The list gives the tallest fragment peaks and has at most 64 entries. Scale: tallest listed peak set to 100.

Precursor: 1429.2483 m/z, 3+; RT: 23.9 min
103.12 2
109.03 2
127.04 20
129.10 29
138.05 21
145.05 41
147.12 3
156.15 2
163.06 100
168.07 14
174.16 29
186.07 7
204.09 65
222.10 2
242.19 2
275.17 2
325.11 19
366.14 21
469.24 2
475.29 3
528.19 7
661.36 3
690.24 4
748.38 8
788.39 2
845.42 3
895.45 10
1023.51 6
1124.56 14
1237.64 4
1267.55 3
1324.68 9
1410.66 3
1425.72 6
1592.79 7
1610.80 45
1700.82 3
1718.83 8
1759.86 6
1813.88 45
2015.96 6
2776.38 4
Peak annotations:
* 275.17 = y2
* 475.29 = y4
* 661.36 = y6
* 748.38 = y7
* 895.45 = y8
* 1023.51 = y9
* 1124.56 = y10
* 1237.64 = y11
* 1324.68 = y12
* 1425.72 = y13
* 129.10 = y1-H2O
* 469.24 = b5-H2O
* 845.42 = b8-H2O
* 138.05 = HexNAc fragment oxonium
* 168.07 = HexNAc-2H2O oxonium
* 186.07 = HexNAc-H2O oxonium
* 204.09 = HexNAc oxonium
* 366.14 = HexHexNAc oxonium
* 528.19 = Hex2HexNAc oxonium
* 1610.80 = Y0
* 1813.88 = Y1
Best candidate: NATSLTQFSADSLQK carrying about 2675 Da of N-glycan of unsettled composition
Match probability: 90%
Observed mass: 4284.723 Da

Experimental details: The proteins underwent trypsin digestion.